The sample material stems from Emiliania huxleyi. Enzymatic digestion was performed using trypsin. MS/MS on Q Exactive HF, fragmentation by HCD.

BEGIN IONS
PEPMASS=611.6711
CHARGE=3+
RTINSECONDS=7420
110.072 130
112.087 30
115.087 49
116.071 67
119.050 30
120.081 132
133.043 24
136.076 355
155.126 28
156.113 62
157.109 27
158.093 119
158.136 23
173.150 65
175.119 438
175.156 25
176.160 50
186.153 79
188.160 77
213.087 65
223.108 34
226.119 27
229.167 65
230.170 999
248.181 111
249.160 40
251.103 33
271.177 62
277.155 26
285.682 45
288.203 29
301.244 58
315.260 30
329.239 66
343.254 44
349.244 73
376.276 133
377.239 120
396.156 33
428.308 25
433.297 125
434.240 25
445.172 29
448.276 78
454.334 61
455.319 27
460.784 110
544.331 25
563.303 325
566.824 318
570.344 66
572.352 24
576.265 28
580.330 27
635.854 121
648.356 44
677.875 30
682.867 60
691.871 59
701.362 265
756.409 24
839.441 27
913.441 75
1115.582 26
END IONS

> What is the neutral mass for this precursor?
It is 1831.991 Da, since (m/z − 1.00728) × 3 gives that value.

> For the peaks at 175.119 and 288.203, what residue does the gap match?
A gap of 113.084 fits leucine or isoleucine (L/I), residue mass 113.084.

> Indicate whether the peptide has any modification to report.
Yes, the peptide carries a TMT 6/10/11-plex tag on the N-terminus and a TMT 6/10/11-plex tag on K4.

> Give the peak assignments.
112.09: Imm-R-NH3, 120.08: Imm-F, 136.08: Imm-Y, 157.11: y1-H2O, 158.09: y1-NH3, 175.12: y1, 213.09: internal PD, 223.11: internal YS-CO, 230.17: tag ion, 249.16: internal YL-CO, 251.10: internal YS, 271.18: y2-NH3, 277.16: internal YL, 288.20: y2, 349.24: a1, 377.24: b1, 434.24: y3-NH3, 448.28: b2, 455.32: internal K[TMT6plex]P, 460.78: b4++, 544.33: internal ADK[TMT6plex], 563.30: b3, 566.82: b6++, 570.34: internal DK[TMT6plex]P, 635.85: y8++, 648.36: b7++, 682.87: b8-H2O++, 691.87: b8++, 701.36: y5, 913.44: y7

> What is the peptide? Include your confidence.
[TMT6plex]-FADK[TMT6plex]PDYSYLR
Probability correct: 99%
Could also be: none in contention

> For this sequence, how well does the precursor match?
That is an error of +2.2 ppm, since the calculated m/z is 611.6698.

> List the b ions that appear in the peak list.
b1, b2, b3, b4, b6, b7 and b8.

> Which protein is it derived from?
non-specific serine/threonine protein kinase (EMIHUDRAFT_356218, R1DNC0), residues 263 to 273.